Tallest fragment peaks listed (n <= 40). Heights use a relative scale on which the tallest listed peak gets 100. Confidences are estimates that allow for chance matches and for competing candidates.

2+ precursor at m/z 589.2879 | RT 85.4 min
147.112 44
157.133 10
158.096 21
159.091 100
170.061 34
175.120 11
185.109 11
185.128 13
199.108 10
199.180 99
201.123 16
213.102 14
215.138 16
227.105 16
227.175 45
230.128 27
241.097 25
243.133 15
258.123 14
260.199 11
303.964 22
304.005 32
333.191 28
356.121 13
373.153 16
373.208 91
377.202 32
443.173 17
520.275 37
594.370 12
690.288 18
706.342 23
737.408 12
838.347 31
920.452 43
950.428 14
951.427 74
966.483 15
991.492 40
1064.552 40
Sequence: WADVWFPEK (99%)
Mods: none
Monoisotopic mass: 1176.5604 Da
Precursor error: +0.7 ppm
Bond coverage: 6 of 8
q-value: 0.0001
Protein's organism: Bos taurus
Assigned peaks:
m/z 147.112: y1
m/z 159.091: imm(W)
m/z 230.128: a2
m/z 258.123: b2
m/z 373.153: b3
m/z 373.208: y3
m/z 520.275: y4
m/z 920.452: y7
m/z 991.492: y8

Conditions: The sample is from Bos taurus. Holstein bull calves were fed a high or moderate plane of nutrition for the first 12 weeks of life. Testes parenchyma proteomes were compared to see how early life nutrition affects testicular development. Recorded for this sample: material: testes parenchyma. The peptides come from proteins digested with trypsin. Spectra were recorded on Q Exactive using HCD fragmentation.